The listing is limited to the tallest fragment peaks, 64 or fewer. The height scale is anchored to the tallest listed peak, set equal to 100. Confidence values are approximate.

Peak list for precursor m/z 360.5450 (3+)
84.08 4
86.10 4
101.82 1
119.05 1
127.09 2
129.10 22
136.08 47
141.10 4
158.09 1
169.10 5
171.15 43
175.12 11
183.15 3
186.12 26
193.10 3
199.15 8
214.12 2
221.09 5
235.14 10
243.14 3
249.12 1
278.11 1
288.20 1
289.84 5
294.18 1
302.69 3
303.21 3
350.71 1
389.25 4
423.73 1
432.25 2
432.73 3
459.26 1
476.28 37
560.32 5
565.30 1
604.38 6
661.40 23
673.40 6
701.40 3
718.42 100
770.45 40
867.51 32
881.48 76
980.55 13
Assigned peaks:
  175.12 y1
  288.20 y2
  389.25 y3
  476.28 y4
  604.38 y5
  302.69 y5^2
  661.40 y6
  718.42 y7
  881.48 y8
  980.55 y9
  199.15 b2
  158.09 y1-NH3
  186.12 y3-H2O^2
  459.26 y4-NH3
  294.18 y5-NH3^2
  701.40 y7-NH3
  350.71 y7-H2O^2
  432.73 y8-NH3^2
  171.15 a2
  193.10 int(YG-CO)
  221.09 int(YG)
  243.14 int(GGK)
  278.11 int(YGG)
  84.08 K-NH3 immonium
  86.10 L/I immonium
  136.08 Y immonium
Rank 1: VVYGGKSTIR
Confidence: 99%
Modifications: none
Calculated monoisotopic mass: 1078.6135 Da
Precursor error: -0.3 ppm
Matched intensity: 75%
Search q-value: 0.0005
Organism: Homo sapiens
Neutral mass: 1078.613 Da
Apparently also in the isolation window: NVPPIQEKR, charge 3, m/z 360.88; its peaks: b2 214.12, y2 303.21, y4 560.32, y5 673.40, y6 770.45, y7 867.51

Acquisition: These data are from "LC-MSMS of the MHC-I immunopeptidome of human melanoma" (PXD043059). Source species: Homo sapiens. The sample: extract: MHC class I immunoprecipitated peptides. Protease treatment was omitted before the peptides were measured. Run on orbitrap.